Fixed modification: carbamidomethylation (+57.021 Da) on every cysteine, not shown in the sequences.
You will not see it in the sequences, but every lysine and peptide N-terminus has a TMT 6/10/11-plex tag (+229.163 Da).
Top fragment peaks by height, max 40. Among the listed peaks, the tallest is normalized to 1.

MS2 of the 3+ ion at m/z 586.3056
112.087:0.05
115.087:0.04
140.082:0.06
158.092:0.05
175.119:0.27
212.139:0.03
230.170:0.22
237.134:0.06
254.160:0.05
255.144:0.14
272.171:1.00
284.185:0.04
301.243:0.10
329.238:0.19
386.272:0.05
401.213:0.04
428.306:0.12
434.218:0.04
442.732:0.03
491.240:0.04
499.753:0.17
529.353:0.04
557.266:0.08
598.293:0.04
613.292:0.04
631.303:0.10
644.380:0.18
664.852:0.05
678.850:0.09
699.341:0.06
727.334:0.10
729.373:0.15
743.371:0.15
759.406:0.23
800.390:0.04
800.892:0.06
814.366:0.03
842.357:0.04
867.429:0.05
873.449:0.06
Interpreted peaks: immonium R-NH3 at 112.087 | y1-NH3 at 158.092 | y1 at 175.119 | cleaved tag at 230.170 | y2-H2O at 254.160 | y2-NH3 at 255.144 | y2 at 272.171 | a1 at 301.243 | b1 at 329.238 | y3 at 401.213 | b2 at 428.306 | y7-NH3 2+ at 434.218 | y7 2+ at 442.732 | y8-NH3 2+ at 491.240 | y8 2+ at 499.753 | b3 at 529.353 | y9 2+ at 557.266 | y5-H2O at 613.292 | y5 at 631.303 | b4 at 644.380 | b10 2+ at 678.850 | b11 2+ at 743.371 | b5 at 759.406 | y7-NH3 at 867.429 | b6 at 873.449
Putative IDs: {"VVTDDNPRTEEPR": 0.99}
PTMs: only the fixed ones
Molecular formula: C70[13C]4H122N21[15N]O27
Calculated mass: 1755.8954 Da
Precursor error: -0.3 ppm
Bonds covered: 10 of 12
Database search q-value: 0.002
Measured neutral mass: 1755.895 Da
Specificity: one end was not made by the enzyme
Order taken from the database: P7-R8, T9-E10

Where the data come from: Enzyme: trypsin.